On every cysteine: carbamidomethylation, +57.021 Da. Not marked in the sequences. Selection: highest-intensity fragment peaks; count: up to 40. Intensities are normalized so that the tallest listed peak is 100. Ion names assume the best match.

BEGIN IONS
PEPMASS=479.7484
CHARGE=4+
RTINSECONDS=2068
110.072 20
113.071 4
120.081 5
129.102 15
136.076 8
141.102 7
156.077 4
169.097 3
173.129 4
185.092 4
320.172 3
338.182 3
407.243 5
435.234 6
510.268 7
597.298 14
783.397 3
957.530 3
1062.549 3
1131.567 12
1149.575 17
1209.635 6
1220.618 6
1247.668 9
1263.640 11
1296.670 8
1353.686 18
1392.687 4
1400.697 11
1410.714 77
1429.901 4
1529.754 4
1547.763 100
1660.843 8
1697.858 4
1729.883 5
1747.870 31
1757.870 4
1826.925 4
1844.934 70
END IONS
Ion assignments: 510.268 is y4, 597.298 is y5, 783.397 is y7, 1209.635 is y12, 1296.670 is y13, 1353.686 is y14, 1410.714 is y15, 1547.763 is y16, 1660.843 is y17, 1747.870 is y18, 1844.934 is y19, 169.097 is b2, 1220.618 is b14, 1392.687 is y15-H2O, 1529.754 is y16-H2O, 1729.883 is y18-H2O, 1826.925 is y19-H2O, 141.102 is a2, 185.092 is PS internal, 320.172 is SIH-H2O internal, 338.182 is SIH internal, 435.234 is PSIH internal, 110.072 is imm. H, 120.081 is imm. F
Peptide: APSIHGGSGGRGVSVSSTRF
Match probability: 99%
Molecular formula: C80H130N28O27; Monoisotopic mass: 1914.9660 Da; Precursor error: -0.8 ppm; Cleavages seen: 12 of 19; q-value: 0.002; Species: Mus musculus; Precursor neutral mass: 1914.964 Da

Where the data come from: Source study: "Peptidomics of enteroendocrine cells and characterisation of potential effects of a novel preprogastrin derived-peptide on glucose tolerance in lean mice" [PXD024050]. The sample analysed here came from Mus musculus. Proteolytic digestion was not part of the sample preparation. Acquired on Q Exactive.